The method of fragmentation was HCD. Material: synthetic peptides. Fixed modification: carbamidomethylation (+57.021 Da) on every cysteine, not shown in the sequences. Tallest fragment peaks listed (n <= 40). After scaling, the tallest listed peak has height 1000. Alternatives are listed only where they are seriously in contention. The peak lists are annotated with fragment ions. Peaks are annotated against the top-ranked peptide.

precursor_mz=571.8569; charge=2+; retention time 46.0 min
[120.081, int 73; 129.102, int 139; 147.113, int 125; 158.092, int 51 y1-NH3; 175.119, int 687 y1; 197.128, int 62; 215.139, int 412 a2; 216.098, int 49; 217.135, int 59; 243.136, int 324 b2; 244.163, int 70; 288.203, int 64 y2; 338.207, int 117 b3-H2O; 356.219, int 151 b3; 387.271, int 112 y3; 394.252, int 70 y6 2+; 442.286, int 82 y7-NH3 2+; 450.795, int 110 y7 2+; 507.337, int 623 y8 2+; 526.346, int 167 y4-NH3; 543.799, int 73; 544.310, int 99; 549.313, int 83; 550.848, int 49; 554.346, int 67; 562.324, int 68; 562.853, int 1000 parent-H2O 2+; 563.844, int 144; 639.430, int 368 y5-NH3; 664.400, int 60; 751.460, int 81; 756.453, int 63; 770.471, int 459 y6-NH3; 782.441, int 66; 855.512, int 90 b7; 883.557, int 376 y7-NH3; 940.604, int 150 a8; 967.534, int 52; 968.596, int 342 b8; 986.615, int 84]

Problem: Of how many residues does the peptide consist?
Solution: Residue count: 9.

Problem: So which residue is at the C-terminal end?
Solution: R = arginine.

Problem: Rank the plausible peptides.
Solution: ELLMLRVLR
Conf.: very strong

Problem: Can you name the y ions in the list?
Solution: y1, y2, y3, y6, y7 and y8.